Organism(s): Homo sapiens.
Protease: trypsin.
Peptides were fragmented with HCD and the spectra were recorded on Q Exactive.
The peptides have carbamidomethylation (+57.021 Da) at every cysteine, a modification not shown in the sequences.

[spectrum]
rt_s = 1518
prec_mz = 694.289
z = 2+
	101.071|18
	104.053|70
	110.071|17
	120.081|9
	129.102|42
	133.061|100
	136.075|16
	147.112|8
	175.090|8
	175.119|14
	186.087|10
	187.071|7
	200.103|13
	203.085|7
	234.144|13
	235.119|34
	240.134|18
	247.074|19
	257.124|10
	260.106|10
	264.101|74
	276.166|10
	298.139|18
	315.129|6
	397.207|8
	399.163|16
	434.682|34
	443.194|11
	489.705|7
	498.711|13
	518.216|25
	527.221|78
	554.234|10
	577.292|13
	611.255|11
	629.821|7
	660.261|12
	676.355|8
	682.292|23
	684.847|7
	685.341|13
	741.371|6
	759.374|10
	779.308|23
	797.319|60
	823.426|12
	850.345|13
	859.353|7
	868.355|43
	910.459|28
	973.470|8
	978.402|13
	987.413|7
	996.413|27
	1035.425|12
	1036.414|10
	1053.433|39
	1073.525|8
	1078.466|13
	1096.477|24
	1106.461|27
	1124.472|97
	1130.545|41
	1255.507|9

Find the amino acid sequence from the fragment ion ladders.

For the precursor at m/z 694.289 in charge state 2+, the neutral mass is 1386.563 Da.

For the b series, read from the N-terminus and start from a proton (1.007):
b2 235.119: +234.112 = a gap (could be A + Y, or F + S, or H + P, in either order)
b? 554.234: +319.115 = a gap of unknown composition
b? 611.255: +57.021 = G
b? 682.292: +71.037 = A
b? 797.319: +115.027 = D
b? 868.355: +71.036 = A
b? 996.413: +128.058 = Q
b? 1053.433: +57.020 = G
b? 1124.472: +71.039 = A
b? 1255.507: +131.035 = M
Mass difference, last b ion to MH+ minus H2O: 114.05 = N

So far the sequence reads <234.112><319.115>GADAQGAMN, with masses in place of the unread parts.

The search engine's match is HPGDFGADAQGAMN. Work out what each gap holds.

Gap 234.112 -> HP (234.112)
Gap 319.115 -> GDF (319.117)
The whole peptide comes to 1386.562 Da, against 1386.563 measured.

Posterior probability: 99%
What each peak is:
y1: 133.061
y2: 264.101
b2: 235.119
b5: 554.234
b6: 611.255
b7: 682.292
b8: 797.319
b8(2+): 399.163
b9: 868.355
b9(2+): 434.682
b10: 996.413
b10(2+): 498.711
b11: 1053.433
b11(2+): 527.221
b12: 1124.472
b13: 1255.507
y2-17: 247.074
b8-18: 779.308
b9-18: 850.345
b10-18: 978.402
b10-18(2+): 489.705
b11-18: 1035.425
b11-17: 1036.414
b11-18(2+): 518.216
b12-18: 1106.461
a12: 1096.477
internal AM-28: 175.090
internal QG: 186.087
internal AD: 187.071
internal AQ: 200.103
internal AM: 203.085
internal AQG: 257.124
internal GAM: 260.106
internal DAQ: 315.129
immonium Q: 101.071
immonium M: 104.053
immonium H: 110.071
immonium F: 120.081